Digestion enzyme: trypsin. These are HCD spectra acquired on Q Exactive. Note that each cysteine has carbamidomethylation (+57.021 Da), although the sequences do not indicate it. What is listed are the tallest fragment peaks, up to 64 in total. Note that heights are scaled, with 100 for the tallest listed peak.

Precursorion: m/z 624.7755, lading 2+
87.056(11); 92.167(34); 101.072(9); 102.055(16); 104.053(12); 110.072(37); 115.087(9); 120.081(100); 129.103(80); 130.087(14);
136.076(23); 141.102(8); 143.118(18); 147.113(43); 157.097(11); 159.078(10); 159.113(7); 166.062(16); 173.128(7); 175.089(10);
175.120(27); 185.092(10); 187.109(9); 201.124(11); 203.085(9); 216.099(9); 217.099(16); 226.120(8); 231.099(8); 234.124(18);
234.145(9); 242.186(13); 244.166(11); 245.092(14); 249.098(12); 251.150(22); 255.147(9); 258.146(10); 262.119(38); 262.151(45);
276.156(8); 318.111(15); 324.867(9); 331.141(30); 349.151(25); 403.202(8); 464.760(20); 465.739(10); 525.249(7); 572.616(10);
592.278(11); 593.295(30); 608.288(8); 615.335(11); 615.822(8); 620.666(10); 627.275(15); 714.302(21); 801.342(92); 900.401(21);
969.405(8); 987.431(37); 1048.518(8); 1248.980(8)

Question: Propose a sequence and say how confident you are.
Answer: FNSVSSYSDSR
ID confidence: 90%

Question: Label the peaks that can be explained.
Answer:
y1	175.120
y2	262.151
y5	627.275
y6	714.302
y7	801.342
y8	900.401
y9	987.431
b2	262.119
b3	349.151
b2-NH3	245.092
b3-H2O	331.141
b9-H2O	969.405
a2	234.124
int(SV-CO)	159.113
int(SV)	187.109
immonium N	87.056
immonium F	120.081
immonium Y	136.076

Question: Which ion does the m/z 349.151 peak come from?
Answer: Peak m/z 349.151 -> b3: the first 3 residues (FNS), charge 1+.

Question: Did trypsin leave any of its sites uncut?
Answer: None were missed.

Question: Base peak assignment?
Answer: The peak at m/z 120.081 belongs to immonium F, i.e. the immonium ion of phenylalanine.